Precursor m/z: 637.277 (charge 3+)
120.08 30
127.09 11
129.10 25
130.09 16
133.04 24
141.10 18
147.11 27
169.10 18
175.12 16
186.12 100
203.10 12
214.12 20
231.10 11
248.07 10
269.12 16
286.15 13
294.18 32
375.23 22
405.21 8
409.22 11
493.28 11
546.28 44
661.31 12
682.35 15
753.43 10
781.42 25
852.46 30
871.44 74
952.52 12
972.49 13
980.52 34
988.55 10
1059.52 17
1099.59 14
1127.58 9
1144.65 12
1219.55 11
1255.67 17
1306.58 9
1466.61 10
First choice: NVTEC(+57.02)SC(+57.02)STPLDHFSR
Est. probability: 99%
Mods: carbamidomethylation on C5 and carbamidomethylation on C7 | Monoisotopic mass: 1908.8094 Da | Share of listed intensity explained: 51% | Backbone bonds with an ion: 11 of 15 | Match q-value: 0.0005 | Stretches of unproven order: N1-V2, T3-E4, P10-L11, F14-S15
Ions assigned: y1 (175.12); y3 (409.22); y4 (546.28); y5 (661.31); y7 (871.44); y8 (972.49); y9 (1059.52); y10 (1219.55); y11 (1306.58); y12 (1466.61); b2 (214.12); a2 (186.12); internal TE-CO (203.10); internal TE (231.10); internal C(+57.02)S (248.07); F immonium (120.08); C(cam) immonium (133.04)

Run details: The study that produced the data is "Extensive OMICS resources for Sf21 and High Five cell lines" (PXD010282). Organisms in this study: Spodoptera frugiperda and Trichoplusia ni. Experimental condition: strain: Sf21; material: cells; extract: tryptic peptides, high pH reversed-phase prefractionated; method: MaxQuant Andromeda peak list, HCD FTMS. For digestion, trypsin was used. Note that fragments of known charge are reported as if singly charged.